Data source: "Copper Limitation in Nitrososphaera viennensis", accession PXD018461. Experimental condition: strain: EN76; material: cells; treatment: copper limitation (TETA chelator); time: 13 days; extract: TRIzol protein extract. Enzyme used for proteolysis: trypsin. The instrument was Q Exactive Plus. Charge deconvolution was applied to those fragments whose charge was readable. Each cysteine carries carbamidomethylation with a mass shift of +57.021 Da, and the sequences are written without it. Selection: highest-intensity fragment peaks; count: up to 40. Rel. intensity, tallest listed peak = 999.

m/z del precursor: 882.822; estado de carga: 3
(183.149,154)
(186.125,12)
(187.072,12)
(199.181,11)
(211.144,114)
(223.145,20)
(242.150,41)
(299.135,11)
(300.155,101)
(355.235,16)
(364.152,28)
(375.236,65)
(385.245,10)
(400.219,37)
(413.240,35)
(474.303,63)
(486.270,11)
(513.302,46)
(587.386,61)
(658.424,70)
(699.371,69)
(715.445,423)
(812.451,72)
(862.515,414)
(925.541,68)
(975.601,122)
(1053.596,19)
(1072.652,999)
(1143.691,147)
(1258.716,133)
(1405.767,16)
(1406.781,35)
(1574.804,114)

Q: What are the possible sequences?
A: GKDVIGELIQSTFDAPLFGALVTVR
Estimated confidence: confident, 99%
Competing matches: none close

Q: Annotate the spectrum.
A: 375.24 = y3; 474.30 = y4; 587.39 = y5; 658.42 = y6; 715.45 = y7; 862.52 = y8; 975.60 = y9; 1072.65 = y10; 1143.69 = y11; 1258.72 = y12; 1405.77 = y13; 186.13 = b2; 400.22 = b4; 513.30 = b5; 699.37 = b7; 812.45 = b8; 925.54 = b9; 1053.60 = b10; 1574.80 = b15; 183.15 = internal PL-CO; 187.07 = internal GE; 211.14 = internal PL; 242.15 = internal IQ; 300.16 = internal IGE; 355.24 = internal LIQ; 364.15 = internal TFD; 385.25 = internal ALVT; 413.24 = internal IGEL; 486.27 = internal PLFGA

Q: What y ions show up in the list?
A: y3, y4, y5, y6, y7, y8, y9, y10, y11, y12 and y13.